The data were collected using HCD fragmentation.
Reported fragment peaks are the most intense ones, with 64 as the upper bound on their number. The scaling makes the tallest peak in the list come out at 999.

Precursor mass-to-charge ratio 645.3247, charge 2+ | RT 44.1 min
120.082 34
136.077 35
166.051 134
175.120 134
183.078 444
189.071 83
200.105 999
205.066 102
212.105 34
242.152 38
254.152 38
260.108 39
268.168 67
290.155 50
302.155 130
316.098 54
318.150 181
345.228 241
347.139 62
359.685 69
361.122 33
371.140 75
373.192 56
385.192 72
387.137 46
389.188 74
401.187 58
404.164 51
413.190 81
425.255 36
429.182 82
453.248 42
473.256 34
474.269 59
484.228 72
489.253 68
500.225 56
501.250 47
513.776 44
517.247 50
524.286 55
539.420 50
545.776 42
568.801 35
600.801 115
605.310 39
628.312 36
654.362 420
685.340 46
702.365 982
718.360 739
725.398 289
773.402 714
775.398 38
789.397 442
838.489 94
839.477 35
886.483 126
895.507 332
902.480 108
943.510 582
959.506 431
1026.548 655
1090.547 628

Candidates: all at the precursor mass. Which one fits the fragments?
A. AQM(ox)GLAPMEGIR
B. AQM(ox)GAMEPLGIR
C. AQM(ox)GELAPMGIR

Answer: A
Matches (b and y ions) = 15 for A, 9 for B and 9 for C.

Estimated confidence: 99%
Labelled peaks: 175.120 y1, 183.078 b2-NH3, 200.105 b2, 205.066 internal M(ox)G, 242.152 internal GLA, 318.150 internal M(ox)GL, 345.228 y3, 347.139 b3, 387.137 b4-NH3, 389.188 internal M(ox)GLA, 404.164 b4, 429.182 internal APME, 453.248 b5-CH4SO, 474.269 y4, 489.253 a5, 500.225 b5-NH3, 513.776 y10-CH4SO++, 517.247 b5, 524.286 b6-CH4SO, 545.776 y10++, 600.801 y11-H2O++, 605.310 y5, 685.340 b7, 702.365 y6, 773.402 y7, 886.483 y8, 943.510 y9, 1026.548 y10-CH4SO, 1090.547 y10